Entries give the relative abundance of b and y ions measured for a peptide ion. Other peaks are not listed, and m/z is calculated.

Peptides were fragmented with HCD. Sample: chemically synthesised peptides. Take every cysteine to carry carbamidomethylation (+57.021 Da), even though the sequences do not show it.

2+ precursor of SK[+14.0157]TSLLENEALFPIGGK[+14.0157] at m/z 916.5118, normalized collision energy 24
218.150 = 5 y2
230.150 = 19 b2
275.171 = 25 y3
331.198 = 6 b3
485.308 = 100 y5
531.314 = 25 b5
632.377 = 39 y6
644.398 = 25 b6
745.461 = 8 y7
773.440 = 31 b7
816.498 = 27 y8
887.483 = 8 b8
945.540 = 9 y9
1016.526 = 21 b9
1059.583 = 46 y10
1087.563 = 18 b10
1188.626 = 36 y11
1200.647 = 25 b11
1301.710 = 29 y12
1347.715 = 66 b12
1557.852 = 7 b14
1602.874 = 18 y15

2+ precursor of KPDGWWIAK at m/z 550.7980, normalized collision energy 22
147.113 = 34 y1
218.150 = 43 y2
226.155 = 43 b2
331.234 = 9 y3
341.182 = 22 b3
385.685 = 4 b6++
398.203 = 2 b4
442.227 = 3 b7++
477.745 = 7 b8++
486.751 = 56 y8++
517.313 = 6 y4
584.283 = 5 b5
703.393 = 2 y5
760.414 = 27 y6
770.362 = 14 b6
875.441 = 44 y7
883.446 = 36 b7
954.483 = 41 b8
972.494 = 100 y8

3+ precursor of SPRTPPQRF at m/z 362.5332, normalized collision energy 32
166.086 = 2 y1
171.100 = 2 b3++
185.092 = 2 b2
221.624 = 9 b4++
270.150 = 4 b5++
274.153 = 3 y4++
322.187 = 8 y2
322.679 = 5 y5++
341.193 = 18 b3
442.241 = 53 b4
450.246 = 33 y3
451.254 = 12 y7++
499.780 = 21 y8++
547.299 = 100 y4
644.352 = 11 y5
745.399 = 2 y6

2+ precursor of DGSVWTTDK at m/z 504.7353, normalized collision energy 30
147.113 = 21 y1
173.056 = 16 b2
260.088 = 21 b3
262.140 = 9 y2
325.661 = 2 y5++
359.156 = 5 b4
363.187 = 15 y3
375.195 = 3 y6++
418.711 = 1 y7++
464.235 = 33 y4
545.235 = 2 b5
650.314 = 100 y5
749.383 = 23 y6
836.415 = 16 y7
893.436 = 7 y8

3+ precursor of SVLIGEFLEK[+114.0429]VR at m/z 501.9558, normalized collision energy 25
175.119 = 9 y1
187.108 = 51 b2
258.666 = 1 y3++
274.187 = 8 y2
300.192 = 19 b3
323.188 = 2 y4++
379.730 = 5 y5++
453.264 = 11 y6++
516.325 = 15 y3
517.785 = 5 y7++
546.296 = 49 y8++
599.340 = 3 b6
602.838 = 50 y9++
645.368 = 36 y4
659.380 = 100 y10++
746.408 = 3 b7
758.452 = 20 y5
905.520 = 22 y6
1034.563 = 4 y7
1091.584 = 36 y8

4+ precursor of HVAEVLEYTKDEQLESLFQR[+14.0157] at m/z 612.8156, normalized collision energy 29
189.135 = 13 y1
232.634 = 5 y3++
237.135 = 21 b2
289.176 = 4 y4++
308.172 = 3 b3
317.193 = 21 y2
325.187 = 6 b6++
332.692 = 2 y5++
389.708 = 4 b7++
437.214 = 19 b4
464.262 = 90 y3
471.240 = 3 b8++
514.919 = 1 b13+++
521.764 = 1 b9++
536.283 = 60 b5
577.346 = 27 y4
624.639 = 2 b16+++
643.325 = 7 b11++
649.367 = 41 b6
664.378 = 100 y5
703.867 = 5 y11++
707.846 = 17 b12++
754.391 = 11 y12++
771.875 = 53 b13++
778.409 = 37 b7
793.420 = 47 y6
828.417 = 15 b14++
835.923 = 15 y13++
892.939 = 6 b15++
900.444 = 12 y14++
906.504 = 11 y7
936.455 = 5 b16++
941.473 = 17 b8
1034.563 = 2 y8
1042.520 = 9 b9
1278.632 = 2 y10

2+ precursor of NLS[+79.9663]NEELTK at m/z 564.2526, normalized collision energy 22
147.113 = 8 y1
228.134 = 43 b2
248.160 = 14 y2
361.245 = 8 y3
395.133 = 4 b3
490.287 = 5 y4
509.176 = 2 b4
619.330 = 5 y5
733.373 = 15 y6
767.261 = 2 b6
880.345 = 2 b7
900.371 = 100 y7

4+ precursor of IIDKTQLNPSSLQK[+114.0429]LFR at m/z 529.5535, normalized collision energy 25
175.119 = 8 y1
227.175 = 24 b2
322.187 = 17 y2
339.208 = 5 y4++
342.202 = 2 b3
364.877 = 2 y8+++
397.228 = 6 y9+++
403.238 = 5 y5++
406.747 = 3 b7++
435.271 = 16 y3
459.780 = 4 y6++
463.769 = 5 b8++
503.296 = 7 y7++
546.812 = 4 y8++
592.004 = 4 y14+++
595.338 = 77 y9++
599.327 = 2 b11++
630.346 = 100 y15+++
652.359 = 15 y10++
668.041 = 58 y16+++
677.409 = 20 y4
699.404 = 9 b6
708.902 = 3 y11++
805.468 = 18 y5
812.488 = 7 b7
823.455 = 8 y13++
840.968 = 2 b14++
918.552 = 4 y6
926.531 = 6 b8
945.016 = 2 y15++
1005.584 = 10 y7
1092.616 = 3 y8

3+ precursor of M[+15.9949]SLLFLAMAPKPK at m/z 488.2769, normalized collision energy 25
147.113 = 20 y1
235.075 = 17 b2
235.160 = 6 y4++
244.166 = 29 y2
270.679 = 14 y5++
336.199 = 15 y6++
348.159 = 12 b3
371.718 = 23 y7++
428.260 = 14 y8++
461.243 = 6 b4
469.313 = 100 y4
501.794 = 39 y9++
540.350 = 53 y5
558.336 = 33 y10++
608.311 = 29 b5
614.878 = 17 y11++
658.394 = 24 y12++
671.391 = 68 y6
721.395 = 26 b6
742.428 = 56 y7
792.432 = 30 b7
855.512 = 11 y8
923.473 = 6 b8
1002.581 = 8 y9